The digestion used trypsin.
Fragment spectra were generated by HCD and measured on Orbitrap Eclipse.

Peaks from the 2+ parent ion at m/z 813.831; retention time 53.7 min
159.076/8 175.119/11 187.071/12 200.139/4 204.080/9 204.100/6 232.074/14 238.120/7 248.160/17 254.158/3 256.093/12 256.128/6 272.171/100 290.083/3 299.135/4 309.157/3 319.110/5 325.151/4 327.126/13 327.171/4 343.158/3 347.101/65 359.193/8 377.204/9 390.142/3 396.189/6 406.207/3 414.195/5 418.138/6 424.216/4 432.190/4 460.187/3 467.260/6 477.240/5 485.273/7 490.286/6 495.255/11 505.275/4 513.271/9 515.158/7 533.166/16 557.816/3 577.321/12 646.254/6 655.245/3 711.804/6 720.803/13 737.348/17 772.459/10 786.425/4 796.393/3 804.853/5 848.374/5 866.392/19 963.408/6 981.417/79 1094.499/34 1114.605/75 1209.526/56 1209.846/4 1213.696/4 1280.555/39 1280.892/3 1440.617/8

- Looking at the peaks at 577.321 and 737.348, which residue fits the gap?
  Gap 160.027: cysteine (C) with carbamidomethylation, residue mass 160.031.

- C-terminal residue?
  Lysine, symbol K.

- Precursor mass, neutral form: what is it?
  1625.647 Da, calculated as (m/z − 1.00728) × 2.

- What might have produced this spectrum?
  {"GEC[Carbamidomethyl]ADIDEC[Carbamidomethyl]SLETK": "99%"}

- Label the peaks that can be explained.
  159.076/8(a2) 175.119/11(unknown) 187.071/12(b2) 200.139/4(unknown) 204.080/9(int(C[Carbamidomethyl]A-CO)) 204.100/6(unknown) 232.074/14(int(C[Carbamidomethyl]A)) 238.120/7(unknown) 248.160/17(y2) 254.158/3(unknown) 256.093/12(unknown) 256.128/6(unknown) 272.171/100(unknown) 290.083/3(unknown) 299.135/4(unknown) 309.157/3(unknown) 319.110/5(a3) 325.151/4(unknown) 327.126/13(unknown) 327.171/4(unknown) 343.158/3(unknown) 347.101/65(b3) 359.193/8(y3-H2O) 377.204/9(y3) 390.142/3(a4) 396.189/6(unknown) 406.207/3(unknown) 414.195/5(unknown) 418.138/6(b4) 424.216/4(unknown) 432.190/4(unknown) 460.187/3(int(C[Carbamidomethyl]ADI)) 467.260/6(unknown) 477.240/5(unknown) 485.273/7(unknown) 490.286/6(y4) 495.255/11(unknown) 505.275/4(unknown) 513.271/9(unknown) 515.158/7(b5-H2O) 533.166/16(b5) 557.816/3(unknown) 577.321/12(y5) 646.254/6(b6) 655.245/3(unknown) 711.804/6(y12-H2O^2+) 720.803/13(y12^2+) 737.348/17(y6) 772.459/10(unknown) 786.425/4(unknown) 796.393/3(unknown) 804.853/5(unknown) 848.374/5(y7-H2O) 866.392/19(y7) 963.408/6(y8-H2O) 981.417/79(y8) 1094.499/34(y9) 1114.605/75(unknown) 1209.526/56(y10) 1209.846/4(unknown) 1213.696/4(unknown) 1280.555/39(y11) 1280.892/3(unknown) 1440.617/8(unknown)

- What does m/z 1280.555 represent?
  At m/z 1280.555 the ion is y11, which denotes the last 11 residues (ADIDECSLETK), charge 1+.

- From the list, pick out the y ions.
  y2, y3, y4, y5, y6, y7, y8, y9, y10, y11 and y12.

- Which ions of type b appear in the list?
  b2, b3, b4, b5 and b6.